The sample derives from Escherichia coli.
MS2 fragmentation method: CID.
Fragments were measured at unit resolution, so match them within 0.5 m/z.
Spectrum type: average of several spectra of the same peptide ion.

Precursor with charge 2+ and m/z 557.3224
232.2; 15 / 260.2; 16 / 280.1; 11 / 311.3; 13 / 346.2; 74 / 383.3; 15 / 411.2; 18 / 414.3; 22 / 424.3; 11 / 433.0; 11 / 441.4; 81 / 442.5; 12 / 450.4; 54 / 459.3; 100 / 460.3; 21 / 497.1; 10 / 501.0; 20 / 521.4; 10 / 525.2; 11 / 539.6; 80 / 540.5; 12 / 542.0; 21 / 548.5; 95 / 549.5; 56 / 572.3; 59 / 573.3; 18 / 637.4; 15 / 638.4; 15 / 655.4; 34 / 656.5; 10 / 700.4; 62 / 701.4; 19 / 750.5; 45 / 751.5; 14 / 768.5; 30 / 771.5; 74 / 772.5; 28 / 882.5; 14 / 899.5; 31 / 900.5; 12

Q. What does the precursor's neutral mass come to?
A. Take the m/z, subtract 1.00728, multiply what remains by 2, and you get 1112.630 Da.

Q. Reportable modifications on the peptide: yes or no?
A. No, none to report.

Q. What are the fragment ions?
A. y4 = 459.3 | prec-H2O^2+ = 548.5 | y3 = 346.2 | y7 = 771.5 | y6 = 700.4 | y5 = 572.3 | y8^2+ = 450.4 | b7-H2O = 750.5 | b6 = 655.4 | y8 = 899.5 | b7 = 768.5 | y7 isotope = 772.5 | b4 = 414.3 | y4 isotope = 460.3 | y9^2+ = 501.0 | y6 isotope = 701.4 | y5 isotope = 573.3 | b6-H2O = 637.4 | b6-NH3 = 638.4 | y2 = 232.2 | b8 = 882.5 | y8 isotope = 900.5 | b5-NH3 = 525.2 | b6 isotope = 656.5

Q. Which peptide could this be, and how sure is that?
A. LTQAQLINGR (prob. 0.99)